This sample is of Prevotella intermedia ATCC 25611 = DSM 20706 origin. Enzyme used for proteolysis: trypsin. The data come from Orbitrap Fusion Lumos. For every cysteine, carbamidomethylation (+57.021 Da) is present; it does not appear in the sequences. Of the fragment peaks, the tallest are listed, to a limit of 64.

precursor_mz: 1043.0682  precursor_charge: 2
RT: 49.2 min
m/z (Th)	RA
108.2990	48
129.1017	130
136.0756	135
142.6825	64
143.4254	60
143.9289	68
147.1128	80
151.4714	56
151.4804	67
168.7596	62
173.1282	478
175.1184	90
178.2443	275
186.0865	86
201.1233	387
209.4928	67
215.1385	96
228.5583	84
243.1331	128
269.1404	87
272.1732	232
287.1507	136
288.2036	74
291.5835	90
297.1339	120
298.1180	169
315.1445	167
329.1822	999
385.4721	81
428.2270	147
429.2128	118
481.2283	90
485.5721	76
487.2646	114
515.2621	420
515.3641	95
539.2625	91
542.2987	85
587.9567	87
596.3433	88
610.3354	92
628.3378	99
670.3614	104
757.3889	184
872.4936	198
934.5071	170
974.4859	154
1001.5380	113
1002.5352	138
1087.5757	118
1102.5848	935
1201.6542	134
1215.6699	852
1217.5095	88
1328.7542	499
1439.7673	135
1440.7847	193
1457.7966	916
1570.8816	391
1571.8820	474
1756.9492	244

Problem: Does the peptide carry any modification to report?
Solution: No, none to report.

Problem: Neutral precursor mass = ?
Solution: Using (m/z − 1.00728) × 2, the mass is 2084.122 Da.

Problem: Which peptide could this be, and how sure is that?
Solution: SIQWIELITENNEVLRK
ID confidence: confident, 99%

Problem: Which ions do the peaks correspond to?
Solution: 129.1017 y1-H2O, 147.1128 y1, 173.1282 a2, 201.1233 b2, 215.1385 int IT, 243.1331 int IE, 287.1507 int QW-CO, 315.1445 int QW, 329.1822 b3, 428.2270 int IQW, 429.2128 int WIE, 487.2646 a4, 515.2621 b4, 515.3641 y4, 542.2987 int WIEL, 610.3354 b5-H2O, 757.3889 b6, 872.4936 y7, 934.5071 y15-NH3^2+, 1001.5380 y8, 1002.5352 y8 iso1, 1102.5848 y9, 1215.6699 y10, 1328.7542 y11, 1457.7966 y12, 1570.8816 y13, 1571.8820 y13 iso1, 1756.9492 y14

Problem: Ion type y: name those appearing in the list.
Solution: y1, y4, y7, y8, y9, y10, y11, y12, y13 and y14.

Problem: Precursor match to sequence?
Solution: The error is -2.3 ppm relative to the theoretical m/z of 1043.0706.

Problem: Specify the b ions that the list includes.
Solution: b2, b3, b4 and b6.